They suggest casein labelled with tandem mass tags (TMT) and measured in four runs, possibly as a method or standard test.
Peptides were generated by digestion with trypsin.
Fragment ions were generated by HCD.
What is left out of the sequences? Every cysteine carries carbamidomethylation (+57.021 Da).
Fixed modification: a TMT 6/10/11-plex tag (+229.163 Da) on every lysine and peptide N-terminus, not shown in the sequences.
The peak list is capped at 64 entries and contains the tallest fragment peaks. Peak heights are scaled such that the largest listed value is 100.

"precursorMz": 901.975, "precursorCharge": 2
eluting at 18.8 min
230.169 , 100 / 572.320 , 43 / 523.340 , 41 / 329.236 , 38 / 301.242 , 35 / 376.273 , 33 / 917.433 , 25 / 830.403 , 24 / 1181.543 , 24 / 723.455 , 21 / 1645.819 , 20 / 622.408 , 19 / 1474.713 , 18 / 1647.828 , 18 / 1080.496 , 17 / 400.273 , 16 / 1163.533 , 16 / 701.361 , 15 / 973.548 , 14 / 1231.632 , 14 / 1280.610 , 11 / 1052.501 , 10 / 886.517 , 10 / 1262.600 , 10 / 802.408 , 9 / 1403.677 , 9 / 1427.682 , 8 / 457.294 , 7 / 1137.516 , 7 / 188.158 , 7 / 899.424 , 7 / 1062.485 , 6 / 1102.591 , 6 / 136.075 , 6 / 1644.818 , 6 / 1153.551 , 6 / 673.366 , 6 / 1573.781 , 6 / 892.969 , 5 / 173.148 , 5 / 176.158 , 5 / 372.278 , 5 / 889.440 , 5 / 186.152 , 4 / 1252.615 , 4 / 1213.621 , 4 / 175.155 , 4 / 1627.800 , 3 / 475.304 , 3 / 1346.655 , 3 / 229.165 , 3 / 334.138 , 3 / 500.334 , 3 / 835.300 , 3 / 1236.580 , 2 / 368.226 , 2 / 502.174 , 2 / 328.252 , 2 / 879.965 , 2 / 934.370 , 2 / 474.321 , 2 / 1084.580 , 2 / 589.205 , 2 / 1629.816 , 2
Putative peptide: VAGDEESYTVFK
Match confidence: 0.99
Mods: only the fixed ones; Molecular formula: C76[13C]8H129N15[15N]2O26; Monoisotopic mass: 1801.9504 Da; Intensity explained: 85%; Bonds covered: 11 of 11; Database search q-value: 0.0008; Cleavage: one end was not made by the enzyme; Order not shown by the fragments: none
Fragment ions:
230.169 , 100 <tag ion> / 572.320 , 43 <b4> / 523.340 , 41 <y2> / 329.236 , 38 <b1> / 301.242 , 35 <a1> / 376.273 , 33 <y1> / 917.433 , 25 <b7> / 830.403 , 24 <b6> / 1181.543 , 24 <b9> / 723.455 , 21 <y4> / 1645.819 , 20 <none> / 622.408 , 19 <y3> / 1474.713 , 18 <y11> / 1647.828 , 18 <none> / 1080.496 , 17 <b8> / 400.273 , 16 <b2> / 1163.533 , 16 <b9-H2O> / 701.361 , 15 <b5> / 973.548 , 14 <y6> / 1231.632 , 14 <y8> / 1280.610 , 11 <b10> / 1052.501 , 10 <a8> / 886.517 , 10 <y5> / 1262.600 , 10 <b10-H2O> / 802.408 , 9 <a6> / 1403.677 , 9 <y10> / 1427.682 , 8 <b11> / 457.294 , 7 <b3> / 1137.516 , 7 <none> / 188.158 , 7 <none> / 899.424 , 7 <b7-H2O> / 1062.485 , 6 <b8-H2O> / 1102.591 , 6 <y7> / 136.075 , 6 <imm. Y> / 1644.818 , 6 <none> / 1153.551 , 6 <a9> / 673.366 , 6 <a5> / 1573.781 , 6 <none> / 892.969 , 5 <precursor-H2O^2> / 173.148 , 5 <none> / 176.158 , 5 <none> / 372.278 , 5 <a2> / 889.440 , 5 <a7> / 186.152 , 4 <none> / 1252.615 , 4 <a10> / 1213.621 , 4 <y8-H2O> / 175.155 , 4 <none> / 1627.800 , 3 <none> / 475.304 , 3 <none> / 1346.655 , 3 <y9> / 229.165 , 3 <none> / 334.138 , 3 <none> / 500.334 , 3 <none> / 835.300 , 3 <none> / 1236.580 , 2 <none> / 368.226 , 2 <none> / 502.174 , 2 <none> / 328.252 , 2 <none> / 879.965 , 2 <none> / 934.370 , 2 <none> / 474.321 , 2 <none> / 1084.580 , 2 <y7-H2O> / 589.205 , 2 <none> / 1629.816 , 2 <none>